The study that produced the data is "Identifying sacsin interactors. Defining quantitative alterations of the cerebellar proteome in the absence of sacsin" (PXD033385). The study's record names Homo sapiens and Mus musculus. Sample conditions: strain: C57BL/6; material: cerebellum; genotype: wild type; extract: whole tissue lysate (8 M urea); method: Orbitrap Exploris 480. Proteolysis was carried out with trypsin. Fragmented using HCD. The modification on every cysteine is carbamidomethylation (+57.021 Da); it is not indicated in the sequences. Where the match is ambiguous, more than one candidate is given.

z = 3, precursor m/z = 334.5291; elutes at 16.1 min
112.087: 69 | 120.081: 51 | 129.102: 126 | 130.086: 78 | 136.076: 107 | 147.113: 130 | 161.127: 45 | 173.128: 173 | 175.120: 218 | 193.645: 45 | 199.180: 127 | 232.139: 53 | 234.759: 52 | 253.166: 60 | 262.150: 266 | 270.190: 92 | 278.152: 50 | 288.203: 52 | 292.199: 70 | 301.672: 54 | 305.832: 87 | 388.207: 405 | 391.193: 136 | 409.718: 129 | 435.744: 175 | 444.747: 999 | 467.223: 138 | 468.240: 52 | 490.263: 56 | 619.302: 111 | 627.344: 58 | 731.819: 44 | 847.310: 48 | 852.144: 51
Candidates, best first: {"LIREVESR": "99%"}
PTMs: none
Formula: C42H76N14O14
Error: -1.1 ppm
Source protein: Nuclear mitotic apparatus protein 1 (Numa1, E9Q7G0)
Protein positions: 800-807
Species: Mus musculus
Stretches of unproven order: none
Annotation:
112.087: 69 "immonium R-NH3" | 120.081: 51 "none" | 129.102: 126 "none" | 130.086: 78 "none" | 136.076: 107 "none" | 147.113: 130 "none" | 161.127: 45 "none" | 173.128: 173 "none" | 175.120: 218 "y1" | 193.645: 45 "none" | 199.180: 127 "a2" | 232.139: 53 "none" | 234.759: 52 "none" | 253.166: 60 "none" | 262.150: 266 "y2" | 270.190: 92 "internal-IR" | 278.152: 50 "none" | 288.203: 52 "none" | 292.199: 70 "none" | 301.672: 54 "none" | 305.832: 87 "none" | 388.207: 405 "y6^2+" | 391.193: 136 "y3" | 409.718: 129 "none" | 435.744: 175 "y7-H2O^2+" | 444.747: 999 "y7^2+" | 467.223: 138 "none" | 468.240: 52 "none" | 490.263: 56 "y4" | 619.302: 111 "y5" | 627.344: 58 "none" | 731.819: 44 "none" | 847.310: 48 "none" | 852.144: 51 "none"